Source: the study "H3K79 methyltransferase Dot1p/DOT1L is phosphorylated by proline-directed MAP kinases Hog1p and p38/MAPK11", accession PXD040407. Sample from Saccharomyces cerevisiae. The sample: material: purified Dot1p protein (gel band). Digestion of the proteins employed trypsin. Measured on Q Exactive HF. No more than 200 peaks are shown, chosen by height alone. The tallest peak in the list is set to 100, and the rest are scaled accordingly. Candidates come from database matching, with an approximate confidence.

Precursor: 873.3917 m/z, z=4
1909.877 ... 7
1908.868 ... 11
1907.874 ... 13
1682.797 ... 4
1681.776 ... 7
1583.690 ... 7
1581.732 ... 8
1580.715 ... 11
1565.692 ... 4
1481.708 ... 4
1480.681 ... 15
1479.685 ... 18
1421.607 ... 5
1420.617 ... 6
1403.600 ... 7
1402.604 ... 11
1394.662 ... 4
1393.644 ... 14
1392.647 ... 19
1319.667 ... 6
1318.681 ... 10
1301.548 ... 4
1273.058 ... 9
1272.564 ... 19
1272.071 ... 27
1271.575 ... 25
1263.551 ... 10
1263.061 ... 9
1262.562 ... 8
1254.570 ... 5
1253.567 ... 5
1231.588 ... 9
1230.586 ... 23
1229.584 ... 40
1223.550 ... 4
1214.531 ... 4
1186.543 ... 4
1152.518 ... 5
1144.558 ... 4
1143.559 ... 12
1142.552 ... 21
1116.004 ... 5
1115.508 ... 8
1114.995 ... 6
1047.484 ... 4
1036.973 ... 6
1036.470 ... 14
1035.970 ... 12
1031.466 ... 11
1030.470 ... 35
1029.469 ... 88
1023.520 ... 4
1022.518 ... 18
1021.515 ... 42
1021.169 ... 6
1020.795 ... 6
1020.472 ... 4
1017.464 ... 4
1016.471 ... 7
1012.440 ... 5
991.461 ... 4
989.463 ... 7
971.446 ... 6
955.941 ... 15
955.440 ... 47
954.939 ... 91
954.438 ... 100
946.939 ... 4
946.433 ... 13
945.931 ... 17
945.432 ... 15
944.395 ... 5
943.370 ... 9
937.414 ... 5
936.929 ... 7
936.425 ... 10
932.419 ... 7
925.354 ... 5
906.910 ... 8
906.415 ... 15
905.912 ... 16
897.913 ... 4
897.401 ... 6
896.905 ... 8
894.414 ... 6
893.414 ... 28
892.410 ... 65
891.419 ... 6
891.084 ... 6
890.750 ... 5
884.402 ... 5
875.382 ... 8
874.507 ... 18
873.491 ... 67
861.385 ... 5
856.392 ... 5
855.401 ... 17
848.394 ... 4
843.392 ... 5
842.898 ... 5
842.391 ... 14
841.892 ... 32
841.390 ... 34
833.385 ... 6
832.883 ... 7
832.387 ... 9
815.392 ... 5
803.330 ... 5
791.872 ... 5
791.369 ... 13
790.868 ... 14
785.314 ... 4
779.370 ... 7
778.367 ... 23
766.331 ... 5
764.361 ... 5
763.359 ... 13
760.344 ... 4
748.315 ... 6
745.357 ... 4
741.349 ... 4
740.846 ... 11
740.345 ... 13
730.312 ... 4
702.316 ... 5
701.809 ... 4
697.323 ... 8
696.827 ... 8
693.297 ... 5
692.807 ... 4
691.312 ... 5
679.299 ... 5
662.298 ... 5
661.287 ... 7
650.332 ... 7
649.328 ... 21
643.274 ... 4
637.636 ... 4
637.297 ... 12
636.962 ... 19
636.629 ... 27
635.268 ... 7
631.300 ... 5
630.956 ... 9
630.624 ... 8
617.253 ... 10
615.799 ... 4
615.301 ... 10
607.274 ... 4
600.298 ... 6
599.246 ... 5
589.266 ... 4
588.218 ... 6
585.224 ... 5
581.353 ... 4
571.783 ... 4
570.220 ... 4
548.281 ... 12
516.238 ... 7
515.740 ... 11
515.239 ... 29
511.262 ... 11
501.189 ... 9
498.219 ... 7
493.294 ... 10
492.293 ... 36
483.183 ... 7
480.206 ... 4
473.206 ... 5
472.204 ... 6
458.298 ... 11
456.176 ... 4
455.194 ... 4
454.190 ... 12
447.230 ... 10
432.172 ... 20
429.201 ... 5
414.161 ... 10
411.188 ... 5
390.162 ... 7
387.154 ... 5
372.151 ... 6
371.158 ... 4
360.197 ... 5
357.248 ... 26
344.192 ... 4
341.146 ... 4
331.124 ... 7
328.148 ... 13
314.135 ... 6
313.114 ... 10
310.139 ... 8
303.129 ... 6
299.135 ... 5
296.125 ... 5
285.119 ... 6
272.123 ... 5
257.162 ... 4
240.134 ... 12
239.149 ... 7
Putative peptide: DTNTSSSQKPSEGTYPETTSYSIHNETTSQGR (very high)
Modifications: none
Calculated monoisotopic mass: 3489.5404 Da
Matched intensity: 68%
Precursor neutral mass: 3489.538 Da
Explained peaks: internal QK (257.16) | internal PSE-H2O (296.13) | a3 (303.13) | internal PET-H2O (310.14) | b3-H2O (313.11) | internal PSE (314.14) | internal PET (328.15) | b3 (331.12) | internal SQK (344.19) | y3 (360.20) | internal PSEG (371.16) | internal YPE (390.16) | b4-H2O (414.16) | b4 (432.17) | y4 (447.23) | internal PSEGT (472.20) | b5-H2O (501.19) | y9 2+ (515.24) | y9 2+ isotope (515.74) | y9 2+ 2nd isotope (516.24) | y5 (548.28) | y10 2+ (571.78) | y11 2+ (615.30) | y11 2+ isotope (615.80) | internal PSEGTY (635.27) | y17 3+ (636.63) | y17 3+ isotope (636.96) | y17 3+ 2nd isotope (637.30) | y17 3+ 3rd isotope (637.64) | y6 (649.33) | y6 isotope (650.33) | y12 2+ (696.83) | y12 2+ isotope (697.32) | b14-H2O 2+ (701.81) | b14-H2O 2+ isotope (702.32) | y13 2+ (740.35) | y13 2+ isotope (740.85) | y13 2+ 2nd isotope (741.35) | y7 (778.37) | y7 isotope (779.37) | y14 2+ (790.87) | y14 2+ isotope (791.37) | y14 2+ 2nd isotope (791.87) | y15-H2O 2+ (832.39) | y15-H2O 2+ isotope (832.88) | y15-H2O 2+ 2nd isotope (833.39) | y15 2+ (841.39) | y15 2+ isotope (841.89) | y15 2+ 2nd isotope (842.39) | y15 2+ 3rd isotope (842.90) | y8-NH3 (875.38) | y24 3+ (890.75) | y24 3+ isotope (891.08) | y24 3+ 2nd isotope (891.42) | y8 (892.41) | y8 isotope (893.41) | y8 2nd isotope (894.41) | y16-H2O 2+ (896.91) | y16-H2O 2+ isotope (897.40) | y16 2+ (905.91) | y16 2+ isotope (906.42) | y16 2+ 2nd isotope (906.91) | y17-H2O 2+ (945.43) | y17-H2O 2+ isotope (945.93) | y17-H2O 2+ 2nd isotope (946.43) | y17-H2O 2+ 3rd isotope (946.94) | y17 2+ (954.44) | y17 2+ isotope (954.94) | y17 2+ 2nd isotope (955.44) | y17 2+ 3rd isotope (955.94) | y27 3+ (991.46) | y9-NH3 (1012.44) | y28 3+ (1020.47) | y9 (1029.47) | y9 isotope (1030.47) | y9 2nd isotope (1031.47) | y18 2+ (1035.97) | y18 2+ isotope (1036.47) | y18 2+ 2nd isotope (1036.97) | y20 2+ (1115.00) | y10 (1142.55) | y10 isotope (1143.56) | y10 2nd isotope (1144.56) | y22-NH3 2+ (1214.53) | y11 (1229.58) | y11 isotope (1230.59) | y11 2nd isotope (1231.59) | y23 2+ (1271.58) | y23 2+ isotope (1272.07) | y23 2+ 2nd isotope (1272.56) | y23 2+ 3rd isotope (1273.06) | b13-H2O (1301.55) | y12 (1392.65) | y12 isotope (1393.64) | b14-H2O (1402.60) | b14-H2O isotope (1403.60) | b14 (1420.62) | y13 (1479.69) | y13 isotope (1480.68) | y14 (1580.72) | y14 isotope (1581.73) | b15 (1583.69) | y15 (1681.78) | y17 (1907.87) | y17 isotope (1908.87) | y17 2nd isotope (1909.88)